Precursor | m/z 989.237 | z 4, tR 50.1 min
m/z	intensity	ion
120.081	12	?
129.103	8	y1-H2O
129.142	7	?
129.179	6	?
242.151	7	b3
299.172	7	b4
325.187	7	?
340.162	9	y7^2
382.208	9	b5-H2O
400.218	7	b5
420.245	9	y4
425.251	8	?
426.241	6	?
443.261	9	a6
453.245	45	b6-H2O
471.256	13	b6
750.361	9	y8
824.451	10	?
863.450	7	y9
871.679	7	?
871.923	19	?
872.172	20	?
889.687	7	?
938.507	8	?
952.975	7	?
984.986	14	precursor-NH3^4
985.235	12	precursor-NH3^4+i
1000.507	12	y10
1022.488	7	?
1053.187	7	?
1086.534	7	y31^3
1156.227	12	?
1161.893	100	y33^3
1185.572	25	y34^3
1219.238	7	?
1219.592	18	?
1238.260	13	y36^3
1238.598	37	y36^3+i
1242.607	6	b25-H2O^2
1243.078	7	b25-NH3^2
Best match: GALGTAPETAAQMAARLDADQEAVYHCLVHIASGDSSVK (prob. 0.90)
Monoisotopic mass: 3952.9047 Da
Share of listed intensity explained: 68%
Protein: Glucose-6-phosphate isomerase (pgi, B2UNS2)
Protein positions: 462-500
Taxon: Akkermansia muciniphila

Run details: Material from Akkermansia muciniphila ATCC BAA-835 was analysed. The sample: strain: MucT (ATCC BAA-835); material: cells; medium: basal medium; treatment: vehicle control; time: 21 h. Proteolysis was carried out with trypsin. The measurements used Orbitrap Exploris 480 as the mass spectrometer and HCD for fragmentation.